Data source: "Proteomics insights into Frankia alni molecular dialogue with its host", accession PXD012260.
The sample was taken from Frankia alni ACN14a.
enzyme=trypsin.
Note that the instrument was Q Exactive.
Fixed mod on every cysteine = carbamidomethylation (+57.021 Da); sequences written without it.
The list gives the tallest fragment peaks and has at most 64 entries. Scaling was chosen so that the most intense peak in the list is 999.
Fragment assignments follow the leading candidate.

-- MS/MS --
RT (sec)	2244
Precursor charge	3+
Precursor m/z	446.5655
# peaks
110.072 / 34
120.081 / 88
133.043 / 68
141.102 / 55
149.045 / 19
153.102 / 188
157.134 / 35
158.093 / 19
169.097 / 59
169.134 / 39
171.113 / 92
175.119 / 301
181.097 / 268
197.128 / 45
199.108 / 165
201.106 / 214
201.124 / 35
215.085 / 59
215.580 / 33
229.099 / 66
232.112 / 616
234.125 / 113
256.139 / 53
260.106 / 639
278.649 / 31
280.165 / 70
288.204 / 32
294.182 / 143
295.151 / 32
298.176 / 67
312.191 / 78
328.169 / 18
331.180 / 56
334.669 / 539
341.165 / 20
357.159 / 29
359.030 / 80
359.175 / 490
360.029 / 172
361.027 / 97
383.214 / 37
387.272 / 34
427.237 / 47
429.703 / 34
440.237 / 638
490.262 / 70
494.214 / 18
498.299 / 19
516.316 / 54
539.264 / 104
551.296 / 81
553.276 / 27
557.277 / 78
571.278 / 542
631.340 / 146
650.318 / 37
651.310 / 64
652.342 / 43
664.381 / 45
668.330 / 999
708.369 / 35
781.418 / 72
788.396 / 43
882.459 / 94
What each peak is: immonium H 110.07; a1 133.04; y1-NH3 158.09; int(VP-CO) 169.13; int(PT-CO) 171.11; y1 175.12; int(PT-H2O) 181.10; int(VP) 197.13; int(PT) 199.11; int(PM-CO) 201.11; int(PM) 229.10; a2 232.11; b2 260.11; int(VPT-H2O) 280.17; int(PTL-H2O) 294.18; y2-NH3 295.15; int(VPT) 298.18; int(PTL) 312.19; a3 331.18; y6++ 334.67; b3-H2O 341.17; int(PMGA) 357.16; b3 359.18; y3 383.21; y4 440.24; y9++ 490.26; b5-H2O 539.26; b5 557.28; y5 571.28; y6-NH3 651.31; y6 668.33; y7 781.42; y8 882.46
Potential peptides: {"CVVPTLPMGAHR": "high, 99%"}
Modifications: only the fixed ones
Formula: C57H96N18O15S2
Theoretical neutral mass: 1336.6744 Da
Precursor mass error: +0.2 ppm
Backbone bonds with an ion: 9 of 11
Protein: Oxidoreductase (FRAAL2452, Q0RMZ5)
Taxon: Frankia alni